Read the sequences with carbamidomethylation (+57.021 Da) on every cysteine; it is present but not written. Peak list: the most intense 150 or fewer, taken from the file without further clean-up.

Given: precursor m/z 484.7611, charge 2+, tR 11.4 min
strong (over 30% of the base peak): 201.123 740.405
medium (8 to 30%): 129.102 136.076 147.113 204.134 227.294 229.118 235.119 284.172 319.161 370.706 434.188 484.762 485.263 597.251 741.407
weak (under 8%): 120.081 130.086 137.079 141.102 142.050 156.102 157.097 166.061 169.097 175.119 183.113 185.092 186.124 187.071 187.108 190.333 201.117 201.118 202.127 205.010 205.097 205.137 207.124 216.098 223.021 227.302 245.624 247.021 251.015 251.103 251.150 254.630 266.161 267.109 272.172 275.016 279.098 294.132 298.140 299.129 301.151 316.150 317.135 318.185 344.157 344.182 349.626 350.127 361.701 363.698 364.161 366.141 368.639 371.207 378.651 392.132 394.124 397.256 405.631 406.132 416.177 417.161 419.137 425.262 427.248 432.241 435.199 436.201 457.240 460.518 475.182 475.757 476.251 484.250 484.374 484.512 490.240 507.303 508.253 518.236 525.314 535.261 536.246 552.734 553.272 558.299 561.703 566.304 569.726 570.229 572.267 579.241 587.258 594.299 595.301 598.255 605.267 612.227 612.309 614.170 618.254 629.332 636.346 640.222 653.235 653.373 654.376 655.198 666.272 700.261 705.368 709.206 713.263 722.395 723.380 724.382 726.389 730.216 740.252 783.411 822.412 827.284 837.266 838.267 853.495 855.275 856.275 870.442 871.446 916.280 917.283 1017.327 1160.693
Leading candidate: DISQQIHK
Estimated confidence: almost certain, 99%
PTMs: none
Theoretical neutral mass: 967.5087 Da
Precursor error: -1.1 ppm
Share of listed intensity explained: 49%
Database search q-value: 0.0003
Protein: Anoctamin-1 (ANO1, Q5XXA6)
Position in protein: 918-925
Taxon: Homo sapiens
Neutral mass: 967.508 Da
Explained peaks:
y1	147.113
y2	284.172
y3	397.256
y4	525.314
y5	653.373
y6	740.405
y6++	370.706
y7	853.495
y7++	427.248
b2	229.118
b3	316.150
b5	572.267
b7	822.412
y1-H2O	129.102
y1-NH3	130.086
y2-H2O	266.161
y4-H2O	507.303
y5-NH3	636.346
y6-H2O	722.395
y6-NH3	723.380
y6-H2O++	361.701
b3-H2O	298.140
a2	201.123
precursor-H2O++	475.757
precursor-NH3++	476.251
precursor++	484.762
SQ internal	216.098
IH internal	251.150
SQQ internal	344.157
ISQQ internal	457.240
a2 13C	202.127
y6++ 13C	371.207
precursor++ 13C	485.263
y5 13C	654.376
y6-NH3 13C	724.382
y6 13C	741.407

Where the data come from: Organism: Homo sapiens. Tissue was pulverised and extracted in RIPA buffer. EVs were isolated by collagenase digestion, size exclusion chromatography and density gradient ultracentrifugation. Digestion used the PreOmics iST kit (Lys-C/trypsin). Label-free LC-MS/MS was run on an Orbitrap Exploris 480. Digestion: trypsin. For these measurements the instrument was Orbitrap Exploris 480 and fragmentation was done by HCD.